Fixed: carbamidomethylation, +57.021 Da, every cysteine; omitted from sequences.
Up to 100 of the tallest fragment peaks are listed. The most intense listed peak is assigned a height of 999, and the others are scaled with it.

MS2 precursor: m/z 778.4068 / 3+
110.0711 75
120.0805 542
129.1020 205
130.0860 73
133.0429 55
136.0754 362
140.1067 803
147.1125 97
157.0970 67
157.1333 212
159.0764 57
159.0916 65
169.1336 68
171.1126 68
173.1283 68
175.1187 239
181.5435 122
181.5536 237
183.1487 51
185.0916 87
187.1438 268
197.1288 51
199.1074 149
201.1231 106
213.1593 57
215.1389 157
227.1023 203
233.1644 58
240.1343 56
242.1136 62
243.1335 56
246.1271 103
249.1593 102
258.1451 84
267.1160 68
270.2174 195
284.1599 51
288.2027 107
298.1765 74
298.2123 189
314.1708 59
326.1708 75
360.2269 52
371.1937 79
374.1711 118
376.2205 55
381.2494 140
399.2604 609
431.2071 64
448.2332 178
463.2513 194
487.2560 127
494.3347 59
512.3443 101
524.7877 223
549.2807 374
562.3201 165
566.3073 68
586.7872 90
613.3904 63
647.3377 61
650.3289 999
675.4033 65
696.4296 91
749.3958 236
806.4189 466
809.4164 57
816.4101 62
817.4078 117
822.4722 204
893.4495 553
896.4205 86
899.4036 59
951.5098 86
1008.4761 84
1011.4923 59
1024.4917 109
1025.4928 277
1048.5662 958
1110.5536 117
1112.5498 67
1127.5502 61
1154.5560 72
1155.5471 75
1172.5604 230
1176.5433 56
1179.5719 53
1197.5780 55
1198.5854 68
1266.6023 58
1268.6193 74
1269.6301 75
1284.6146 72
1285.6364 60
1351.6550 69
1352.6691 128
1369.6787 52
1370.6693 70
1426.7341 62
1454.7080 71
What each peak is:
  147.1125 y1+
  376.2205 y3+
  463.2513 y4+
  562.3201 y5+
  675.4033 y6+
  822.4722 y7+
  951.5098 y8+
  1048.5662 y9+
  524.7877 y9++
  1110.5536 y18++
  647.3377 b5+
  1025.4928 b8+
  1172.5604 b9+
  586.7872 b9++
  1285.6364 b10+
  129.1020 y1-H2O+
  130.0860 y1-NH3+
  258.1451 y2-NH3+
  893.4495 b7-H2O+
  1008.4761 b8-NH3+
  1154.5560 b9-H2O+
  1155.5471 b9-NH3+
  1268.6193 b10-NH3+
  249.1593 a2+
  360.2269 internal FLV
  371.1937 internal GEK[Propionyl]
  374.1711 internal PEF
  487.2560 internal FLPE
  120.0805 imm. F
  136.0754 imm. Y
  1269.6301 b10-NH3+ 13C
Ranking: {"LYGEK[Propionyl]TYNFLPEFLVSTQK": "70%"}

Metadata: Species listed for the study: Escherichia coli and Homo sapiens. Protein digestion was performed with trypsin. The mass spectrometer used was Orbitrap Eclipse, with HCD as the fragmentation method.